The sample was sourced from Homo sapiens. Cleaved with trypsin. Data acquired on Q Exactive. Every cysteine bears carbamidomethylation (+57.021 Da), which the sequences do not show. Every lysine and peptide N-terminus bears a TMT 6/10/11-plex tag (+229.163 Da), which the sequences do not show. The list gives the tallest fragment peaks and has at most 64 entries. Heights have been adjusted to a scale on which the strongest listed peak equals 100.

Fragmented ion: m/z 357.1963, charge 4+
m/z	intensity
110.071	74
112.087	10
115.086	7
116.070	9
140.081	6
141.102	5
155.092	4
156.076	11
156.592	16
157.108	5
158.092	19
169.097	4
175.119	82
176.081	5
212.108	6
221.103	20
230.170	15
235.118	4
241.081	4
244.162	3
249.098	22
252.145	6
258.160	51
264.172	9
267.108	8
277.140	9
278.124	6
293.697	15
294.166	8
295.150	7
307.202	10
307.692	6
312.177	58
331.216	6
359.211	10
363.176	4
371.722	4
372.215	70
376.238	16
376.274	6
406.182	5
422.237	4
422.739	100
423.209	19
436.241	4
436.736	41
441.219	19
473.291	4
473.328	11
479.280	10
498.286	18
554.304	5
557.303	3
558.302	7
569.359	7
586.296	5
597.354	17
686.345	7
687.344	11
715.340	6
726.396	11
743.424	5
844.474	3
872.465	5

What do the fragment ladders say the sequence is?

Given a precursor m/z of 357.1963 and a charge of 4+, the neutral mass equals 1424.756 Da.

y-ion ladder, read starting at the C-terminus, from H2O plus a proton (19.018):
y1 175.119: +156.101 = R
y2 312.177: +137.058 = H
y3 441.219: +129.042 = E
y4 554.304: +113.085 = L/I
The last y ion falls 871.46 short of MH+, which corresponds to a stretch of undetermined residues

b ions, from the N-terminus, starting at a proton (1.007):
b1 359.211: +358.204 = E with the terminal +229.16
b 743.424: +384.213 = a stretch of undetermined residues
b 872.465: +129.041 = E

The steps fix E[384.213 Da]ELEHR, where a mass stands for residues that they leave open. Read L as L or I.

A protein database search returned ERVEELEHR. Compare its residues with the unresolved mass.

The gap of 384.213 is RVE, calculated 384.212.
Whole peptide: calculated 1424.757 Da, measured 1424.756.

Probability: 0.99
Fragment annotation: 110.071 imm. H; 112.087 imm. R-NH3; 156.592 y2^2; 157.108 y1-H2O; 158.092 y1-NH3; 175.119 y1; 212.108 y3-H2O^2; 230.170 whole tag; 249.098 int. EH-H2O; 258.160 b2^2; 267.108 int. EH; 294.166 y2-H2O; 295.150 y2-NH3; 307.692 b3^2; 312.177 y2; 331.216 a1; 359.211 b1; 372.215 b4^2; 423.209 y3-H2O; 436.736 b5^2; 441.219 y3; 498.286 b2-NH3; 554.304 y4; 597.354 b3-NH3; 726.396 b4-NH3; 743.424 b4; 844.474 a5; 872.465 b5